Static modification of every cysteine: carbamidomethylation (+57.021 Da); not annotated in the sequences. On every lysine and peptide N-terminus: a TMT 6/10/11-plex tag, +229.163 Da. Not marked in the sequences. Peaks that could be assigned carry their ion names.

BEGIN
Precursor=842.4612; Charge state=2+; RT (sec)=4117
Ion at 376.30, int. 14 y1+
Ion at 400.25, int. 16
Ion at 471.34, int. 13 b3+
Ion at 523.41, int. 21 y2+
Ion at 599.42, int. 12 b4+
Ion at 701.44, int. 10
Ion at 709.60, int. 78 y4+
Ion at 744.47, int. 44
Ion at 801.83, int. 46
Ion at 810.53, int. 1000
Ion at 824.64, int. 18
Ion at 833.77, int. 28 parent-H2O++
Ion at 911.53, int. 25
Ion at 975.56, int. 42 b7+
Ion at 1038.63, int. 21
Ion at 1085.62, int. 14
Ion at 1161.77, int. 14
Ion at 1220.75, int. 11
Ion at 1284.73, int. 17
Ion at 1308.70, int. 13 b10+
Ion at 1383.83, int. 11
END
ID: AVAQNM(+15.99)DSVFK - high, 99%
PTMs: oxidation on M6 | Calculated mass: 1682.9067 Da | Precursor mass error: +0.7 ppm | Residues whose order the peaks leave open: A1-A3, N5-D7, S8-V9

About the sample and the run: organism=Homo sapiens. Experimental condition: run type: fraction series; strain: Jurkat; material: cells; health: T-cell acute lymphoblastic leukemia cell line; time: 4 hours; tmt channels: vehicle (DMSO) x3, ALV1 1 µM, ALV2 1 µM; fraction: 19. Proteolysis: trypsin. Setup: Orbitrap Fusion Lumos, CID. Fragment masses are of low resolution, good to about 0.5 m/z.